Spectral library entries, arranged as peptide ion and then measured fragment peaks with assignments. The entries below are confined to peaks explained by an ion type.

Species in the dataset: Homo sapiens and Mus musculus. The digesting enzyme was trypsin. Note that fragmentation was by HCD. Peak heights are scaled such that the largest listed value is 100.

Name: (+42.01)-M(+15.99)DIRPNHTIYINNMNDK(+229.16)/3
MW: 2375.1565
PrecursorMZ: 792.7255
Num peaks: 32
110.071 34 imm H
136.075 13 imm Y
190.053 19 b1
229.092 7 NN internal
230.170 100 whole tag
249.159 18 IY-CO internal
277.154 6 IY internal
305.079 8 b2
376.275 97 y1
461.714 42 b7^2
466.239 13 NHTI internal
481.288 7 IRPN internal
491.302 26 y2
503.232 86 b8-H2O^2
505.263 7 RPNH internal
510.266 10 b4-CH4SO
512.236 56 b8^2
559.773 10 b9-H2O^2
568.780 7 b9^2
574.264 7 b4
588.314 9 y3-NH3
605.344 43 y3
721.361 26 b6-CH4SO
736.387 17 y4
785.360 45 b6
850.426 22 y5
922.420 10 b7
947.446 11 y6-NH3
964.469 25 y6
1023.462 7 b8
1077.554 9 y7
1240.614 7 y8
Chance of being right: 0.99

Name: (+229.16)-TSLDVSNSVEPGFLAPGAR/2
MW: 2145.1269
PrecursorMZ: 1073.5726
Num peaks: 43
155.081 6 PG internal
175.119 19 y1
226.119 7 APG internal
230.170 65 whole tag
302.150 11 PGF internal
303.223 15 a1
331.218 22 b1
383.204 35 y4-NH3
390.255 6 a2
400.232 33 y4
415.232 5 PGFL internal
418.250 28 b2
454.240 7 y5-NH3
471.268 14 y5
486.270 7 PGFLA internal
503.339 10 a3
531.335 14 b3
584.351 6 y6
646.361 100 b4
731.414 4 y7
745.430 21 b5
832.460 13 b6
868.467 7 y9-NH3
885.493 89 y9
946.503 15 b7
996.524 4 y10-H2O
1005.544 4 a8
1014.533 13 y10
1033.533 19 b8
1064.565 17 parent-H2O^2
1104.613 5 a9
1113.600 8 y11
1132.602 11 b9
1200.636 11 y12
1261.643 31 b10
1297.646 5 y13-NH3
1314.677 11 y13
1401.708 30 y14
1500.777 38 y15
1562.780 5 b13
1615.795 13 y16
1746.923 4 b15
1815.922 11 y18
Chance of being right: 0.99

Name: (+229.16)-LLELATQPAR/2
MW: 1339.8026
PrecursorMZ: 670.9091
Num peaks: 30
141.102 4 PA-CO internal
158.091 5 y1-NH3
169.097 9 PA internal
175.118 45 y1
229.128 6 y2-NH3
230.114 4 TQ internal
230.169 100 whole tag
243.133 4 LE internal
246.154 3 y2
315.259 36 a1
326.181 55 y3-NH3
343.207 19 y3
343.254 57 b1
356.217 3 LEL internal
428.344 4 a2
454.239 4 y4-NH3
456.337 24 b2
471.269 6 y4
557.385 6 a3
572.316 11 y5
585.380 55 b3
643.352 15 y6
661.900 14 parent-H2O^2
698.463 36 b4
756.434 32 y7
769.499 37 b5
852.535 14 b6-H2O
870.547 21 b6
885.476 27 y8
980.592 12 b7-H2O
Chance of being right: 0.99